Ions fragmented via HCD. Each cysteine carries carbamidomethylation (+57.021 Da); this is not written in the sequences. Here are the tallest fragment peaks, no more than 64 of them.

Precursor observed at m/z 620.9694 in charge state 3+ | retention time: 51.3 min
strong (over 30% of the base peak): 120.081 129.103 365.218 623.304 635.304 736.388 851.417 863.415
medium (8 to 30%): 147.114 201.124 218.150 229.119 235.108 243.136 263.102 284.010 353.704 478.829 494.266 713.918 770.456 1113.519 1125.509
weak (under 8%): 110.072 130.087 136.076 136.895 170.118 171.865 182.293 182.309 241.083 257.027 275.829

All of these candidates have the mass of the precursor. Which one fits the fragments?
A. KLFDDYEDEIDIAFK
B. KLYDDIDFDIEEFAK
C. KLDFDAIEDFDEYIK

B, sequence KLYDDIDFDIEEFAK.

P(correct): 99%
Ions assigned:
120.081 imm. F
623.304 y5
851.417 y7
736.388 y6
863.415 b7
635.304 b5
365.218 y3
129.103 y1-H2O
218.150 y2
1125.509 b9
235.108 internal-DF-CO
1113.519 y9
201.124 y2-NH3
494.266 y4
263.102 internal-DF
147.114 y1
243.136 internal-IE
229.119 internal-DI
136.076 imm. Y
130.087 y1-NH3